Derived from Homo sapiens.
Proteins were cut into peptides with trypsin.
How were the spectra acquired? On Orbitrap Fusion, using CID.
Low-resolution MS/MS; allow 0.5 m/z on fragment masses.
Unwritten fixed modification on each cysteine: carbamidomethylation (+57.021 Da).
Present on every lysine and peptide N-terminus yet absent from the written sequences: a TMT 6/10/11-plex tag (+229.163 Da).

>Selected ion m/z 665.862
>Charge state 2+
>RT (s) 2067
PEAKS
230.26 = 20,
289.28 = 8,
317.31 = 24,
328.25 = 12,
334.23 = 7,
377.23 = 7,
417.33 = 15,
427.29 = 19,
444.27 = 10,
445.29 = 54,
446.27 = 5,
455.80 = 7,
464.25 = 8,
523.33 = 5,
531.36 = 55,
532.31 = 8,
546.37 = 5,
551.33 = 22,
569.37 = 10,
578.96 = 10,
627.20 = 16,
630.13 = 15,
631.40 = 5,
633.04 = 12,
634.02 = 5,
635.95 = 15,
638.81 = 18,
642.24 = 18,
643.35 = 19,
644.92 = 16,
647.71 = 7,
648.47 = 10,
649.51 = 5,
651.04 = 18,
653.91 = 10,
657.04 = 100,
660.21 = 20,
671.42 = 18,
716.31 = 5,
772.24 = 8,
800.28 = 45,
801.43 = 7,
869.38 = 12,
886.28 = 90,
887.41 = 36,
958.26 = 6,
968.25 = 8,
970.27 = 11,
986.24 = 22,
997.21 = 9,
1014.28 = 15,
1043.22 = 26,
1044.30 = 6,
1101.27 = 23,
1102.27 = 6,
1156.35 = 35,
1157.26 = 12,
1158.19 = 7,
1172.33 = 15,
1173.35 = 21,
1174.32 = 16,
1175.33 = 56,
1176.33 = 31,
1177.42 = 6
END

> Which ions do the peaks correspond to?
a1 289.28; b1 317.31; a2 417.33; b2-H2O or y4-NH3 427.29; y4 444.27; b2 445.29; b2+i 446.27; y5 531.36; y5+i 532.31; y6-H2O 642.24; a4 or y6-NH3 643.35; prec-H2O(2+) 657.04; y6 660.21; b4 671.42; y7-NH3 or a5 772.24; b5 800.28; b5+i 801.43; b6-H2O or y8-NH3 869.38; y8 886.28; a7 958.26; b7-H2O 968.25; b7 986.24; y9 1014.28; b8 1043.22; b8+i 1044.30; b9 1156.35; b9+i 1157.26

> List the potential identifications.
SQPEESVGLR
Certainty: almost certain, 99%
Lower-ranked matches: none in contention